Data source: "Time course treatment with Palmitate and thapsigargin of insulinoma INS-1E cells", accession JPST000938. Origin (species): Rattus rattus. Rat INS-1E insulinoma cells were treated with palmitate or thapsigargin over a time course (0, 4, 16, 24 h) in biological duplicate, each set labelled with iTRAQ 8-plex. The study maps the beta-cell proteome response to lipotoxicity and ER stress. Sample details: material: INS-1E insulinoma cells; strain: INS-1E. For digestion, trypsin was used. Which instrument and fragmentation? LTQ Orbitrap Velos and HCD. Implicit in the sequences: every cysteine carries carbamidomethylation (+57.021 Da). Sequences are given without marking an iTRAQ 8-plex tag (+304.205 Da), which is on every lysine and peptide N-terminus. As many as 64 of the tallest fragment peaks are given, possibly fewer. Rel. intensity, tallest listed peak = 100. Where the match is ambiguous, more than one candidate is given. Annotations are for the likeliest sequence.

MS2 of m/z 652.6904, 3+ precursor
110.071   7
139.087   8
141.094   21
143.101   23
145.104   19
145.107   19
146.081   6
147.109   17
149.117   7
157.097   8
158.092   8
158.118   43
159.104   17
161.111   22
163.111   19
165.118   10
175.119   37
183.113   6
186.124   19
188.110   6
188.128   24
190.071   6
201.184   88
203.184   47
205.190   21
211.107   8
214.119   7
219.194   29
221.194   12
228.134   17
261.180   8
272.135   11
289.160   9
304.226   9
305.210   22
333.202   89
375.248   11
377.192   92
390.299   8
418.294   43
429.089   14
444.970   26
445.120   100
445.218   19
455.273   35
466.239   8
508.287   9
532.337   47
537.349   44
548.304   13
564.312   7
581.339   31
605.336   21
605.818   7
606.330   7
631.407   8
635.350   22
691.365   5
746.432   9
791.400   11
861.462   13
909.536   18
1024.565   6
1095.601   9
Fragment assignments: 175.12 y1, 289.16 y2, 909.54 y5, 455.27 y5^2, 1024.57 y6, 1095.60 y7, 548.30 y7^2, 605.82 y8^2, 418.29 b1, 532.34 b2, 631.41 b3, 746.43 b4, 861.46 b5, 158.09 y1-NH3, 272.14 y2-NH3, 390.30 a1, 305.21 tag ion
Call: LNVDDADSTKNR 99%
Chemical formula: C67[13C]14H138N24[15N]2O29; Theoretical neutral mass: 1955.0533 Da; Error: -2.0 ppm; Explained intensity: 22%; Bond coverage: 9 of 11; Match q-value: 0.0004; Protein: Secretogranin-3 (Scg3, P47868); Neutral mass: 1955.049 Da; Order taken from the database: S8-K10